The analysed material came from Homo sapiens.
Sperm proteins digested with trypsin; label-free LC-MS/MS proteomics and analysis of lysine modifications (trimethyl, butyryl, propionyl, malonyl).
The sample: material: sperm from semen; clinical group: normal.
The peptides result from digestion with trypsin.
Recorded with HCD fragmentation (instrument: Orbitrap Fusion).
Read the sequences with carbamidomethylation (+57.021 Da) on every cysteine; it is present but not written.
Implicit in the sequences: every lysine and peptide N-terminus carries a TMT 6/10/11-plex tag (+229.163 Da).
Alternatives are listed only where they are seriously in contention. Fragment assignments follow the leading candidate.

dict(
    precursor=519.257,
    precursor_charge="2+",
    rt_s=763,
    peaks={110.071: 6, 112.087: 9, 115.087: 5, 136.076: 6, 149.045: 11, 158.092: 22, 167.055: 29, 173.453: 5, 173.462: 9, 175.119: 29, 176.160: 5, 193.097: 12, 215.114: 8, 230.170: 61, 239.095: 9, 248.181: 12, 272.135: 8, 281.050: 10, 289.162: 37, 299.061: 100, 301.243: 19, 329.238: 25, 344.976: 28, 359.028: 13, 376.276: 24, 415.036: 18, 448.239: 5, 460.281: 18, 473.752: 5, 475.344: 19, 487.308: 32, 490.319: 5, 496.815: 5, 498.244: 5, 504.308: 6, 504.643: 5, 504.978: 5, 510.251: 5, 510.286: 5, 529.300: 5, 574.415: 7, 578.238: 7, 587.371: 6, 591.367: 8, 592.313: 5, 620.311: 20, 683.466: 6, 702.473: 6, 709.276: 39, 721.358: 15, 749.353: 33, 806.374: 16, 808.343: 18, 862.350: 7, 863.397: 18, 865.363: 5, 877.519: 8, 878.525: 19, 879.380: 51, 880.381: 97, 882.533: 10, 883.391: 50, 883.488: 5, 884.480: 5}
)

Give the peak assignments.
m/z 175.12: y1
m/z 289.16: y3
m/z 578.24: y5
m/z 709.28: y6
m/z 329.24: b1
m/z 460.28: b2
m/z 620.31: b3
m/z 749.35: b4
m/z 806.37: b5
m/z 863.40: b6
m/z 158.09: y1-NH3
m/z 215.11: y2-NH3
m/z 272.14: y3-NH3
m/z 301.24: a1
m/z 592.31: a3
m/z 721.36: a4
m/z 510.25: parent-H2O++
m/z 112.09: imm R-NH3
m/z 230.17: whole tag

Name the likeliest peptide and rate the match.
VMCEGGR
How sure: 99%

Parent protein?
Tyrosine-protein phosphatase non-receptor type 6 (PTPN6, P29350), residues 169 to 175.

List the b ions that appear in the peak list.
b1, b2, b3, b4, b5 and b6.

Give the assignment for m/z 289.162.
The peak at m/z 289.162 is assigned to y3, which represents the last 3 residues (GGR), charge 1+.